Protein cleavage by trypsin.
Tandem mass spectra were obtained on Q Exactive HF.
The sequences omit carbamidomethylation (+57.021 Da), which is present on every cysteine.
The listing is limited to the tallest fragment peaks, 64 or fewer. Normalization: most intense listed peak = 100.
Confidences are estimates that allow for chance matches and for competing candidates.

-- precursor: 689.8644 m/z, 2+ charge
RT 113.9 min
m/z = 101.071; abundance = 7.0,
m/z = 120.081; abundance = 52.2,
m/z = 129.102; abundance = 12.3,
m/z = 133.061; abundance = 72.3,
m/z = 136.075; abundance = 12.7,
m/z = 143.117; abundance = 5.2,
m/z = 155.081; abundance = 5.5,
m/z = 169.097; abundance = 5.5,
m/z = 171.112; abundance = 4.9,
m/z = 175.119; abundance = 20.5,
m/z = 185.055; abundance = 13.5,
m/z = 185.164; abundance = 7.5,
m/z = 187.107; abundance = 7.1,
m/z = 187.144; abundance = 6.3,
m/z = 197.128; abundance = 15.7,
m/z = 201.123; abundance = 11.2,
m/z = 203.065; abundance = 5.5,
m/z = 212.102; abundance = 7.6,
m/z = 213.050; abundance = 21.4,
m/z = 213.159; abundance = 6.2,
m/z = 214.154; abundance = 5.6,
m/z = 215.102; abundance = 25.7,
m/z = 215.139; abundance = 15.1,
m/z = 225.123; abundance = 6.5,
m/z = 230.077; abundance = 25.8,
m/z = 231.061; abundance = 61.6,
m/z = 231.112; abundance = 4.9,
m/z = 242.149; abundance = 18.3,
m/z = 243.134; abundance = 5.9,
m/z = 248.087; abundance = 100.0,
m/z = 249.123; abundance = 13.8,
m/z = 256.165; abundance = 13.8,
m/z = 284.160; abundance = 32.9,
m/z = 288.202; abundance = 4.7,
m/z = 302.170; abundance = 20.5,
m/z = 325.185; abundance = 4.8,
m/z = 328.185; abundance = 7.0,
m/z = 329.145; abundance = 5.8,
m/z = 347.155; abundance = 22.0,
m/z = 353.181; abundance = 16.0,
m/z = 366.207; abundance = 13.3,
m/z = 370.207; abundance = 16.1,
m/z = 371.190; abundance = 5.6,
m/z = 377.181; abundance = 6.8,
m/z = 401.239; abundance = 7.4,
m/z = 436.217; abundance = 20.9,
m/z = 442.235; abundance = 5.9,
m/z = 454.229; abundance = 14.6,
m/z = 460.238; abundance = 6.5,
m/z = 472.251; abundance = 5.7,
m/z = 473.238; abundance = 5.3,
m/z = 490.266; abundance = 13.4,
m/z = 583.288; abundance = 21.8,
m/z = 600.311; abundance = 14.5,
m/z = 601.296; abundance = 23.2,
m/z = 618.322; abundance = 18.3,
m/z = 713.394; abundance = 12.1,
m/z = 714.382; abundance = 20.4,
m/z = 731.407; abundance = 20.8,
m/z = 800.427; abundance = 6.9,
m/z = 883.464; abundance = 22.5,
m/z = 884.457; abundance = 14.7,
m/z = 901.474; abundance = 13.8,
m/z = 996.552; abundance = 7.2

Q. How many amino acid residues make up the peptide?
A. 12 amino acid residues.

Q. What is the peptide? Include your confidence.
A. QLQTFLSTLVDN - 0.99

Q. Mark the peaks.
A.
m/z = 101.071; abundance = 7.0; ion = a1,
m/z = 120.081; abundance = 52.2; ion = imm. F,
m/z = 129.102; abundance = 12.3; ion = ?,
m/z = 133.061; abundance = 72.3; ion = y1,
m/z = 136.075; abundance = 12.7; ion = ?,
m/z = 143.117; abundance = 5.2; ion = ?,
m/z = 155.081; abundance = 5.5; ion = ?,
m/z = 169.097; abundance = 5.5; ion = ?,
m/z = 171.112; abundance = 4.9; ion = ?,
m/z = 175.119; abundance = 20.5; ion = ?,
m/z = 185.055; abundance = 13.5; ion = ?,
m/z = 185.164; abundance = 7.5; ion = int. LV-CO,
m/z = 187.107; abundance = 7.1; ion = int. VD-CO,
m/z = 187.144; abundance = 6.3; ion = int. TL-CO,
m/z = 197.128; abundance = 15.7; ion = int. TL-H2O,
m/z = 201.123; abundance = 11.2; ion = int. LS,
m/z = 203.065; abundance = 5.5; ion = ?,
m/z = 212.102; abundance = 7.6; ion = ?,
m/z = 213.050; abundance = 21.4; ion = ?,
m/z = 213.159; abundance = 6.2; ion = int. LV,
m/z = 214.154; abundance = 5.6; ion = a2,
m/z = 215.102; abundance = 25.7; ion = int. VD,
m/z = 215.139; abundance = 15.1; ion = int. TL,
m/z = 225.123; abundance = 6.5; ion = b2-NH3,
m/z = 230.077; abundance = 25.8; ion = y2-H2O,
m/z = 231.061; abundance = 61.6; ion = y2-NH3,
m/z = 231.112; abundance = 4.9; ion = int. TF-H2O,
m/z = 242.149; abundance = 18.3; ion = b2,
m/z = 243.134; abundance = 5.9; ion = ?,
m/z = 248.087; abundance = 100.0; ion = y2,
m/z = 249.123; abundance = 13.8; ion = int. TF,
m/z = 256.165; abundance = 13.8; ion = ?,
m/z = 284.160; abundance = 32.9; ion = int. LST-H2O,
m/z = 288.202; abundance = 4.7; ion = ?,
m/z = 302.170; abundance = 20.5; ion = int. LST,
m/z = 325.185; abundance = 4.8; ion = ?,
m/z = 328.185; abundance = 7.0; ion = int. LVD,
m/z = 329.145; abundance = 5.8; ion = y3-H2O,
m/z = 347.155; abundance = 22.0; ion = y3,
m/z = 353.181; abundance = 16.0; ion = b3-NH3,
m/z = 366.207; abundance = 13.3; ion = ?,
m/z = 370.207; abundance = 16.1; ion = b3,
m/z = 371.190; abundance = 5.6; ion = ?,
m/z = 377.181; abundance = 6.8; ion = int. QTF,
m/z = 401.239; abundance = 7.4; ion = int. STLV,
m/z = 436.217; abundance = 20.9; ion = ?,
m/z = 442.235; abundance = 5.9; ion = ?,
m/z = 454.229; abundance = 14.6; ion = b4-NH3,
m/z = 460.238; abundance = 6.5; ion = y4,
m/z = 472.251; abundance = 5.7; ion = ?,
m/z = 473.238; abundance = 5.3; ion = ?,
m/z = 490.266; abundance = 13.4; ion = int. LQTF,
m/z = 583.288; abundance = 21.8; ion = ?,
m/z = 600.311; abundance = 14.5; ion = b5-H2O,
m/z = 601.296; abundance = 23.2; ion = b5-NH3,
m/z = 618.322; abundance = 18.3; ion = b5,
m/z = 713.394; abundance = 12.1; ion = b6-H2O,
m/z = 714.382; abundance = 20.4; ion = b6-NH3,
m/z = 731.407; abundance = 20.8; ion = b6,
m/z = 800.427; abundance = 6.9; ion = b7-H2O,
m/z = 883.464; abundance = 22.5; ion = ?,
m/z = 884.457; abundance = 14.7; ion = ?,
m/z = 901.474; abundance = 13.8; ion = b8-H2O,
m/z = 996.552; abundance = 7.2; ion = ?

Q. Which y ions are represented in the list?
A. y1, y2, y3 and y4.

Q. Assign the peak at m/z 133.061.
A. The ion y1 accounts for m/z 133.061: the last residue (N), charge 1+.

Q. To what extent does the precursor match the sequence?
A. +0.2 ppm, based on a calculated m/z of 689.8643.

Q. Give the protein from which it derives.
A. Matrilin-3 (MATN3, A0A2B4SV97), residues 49 to 60.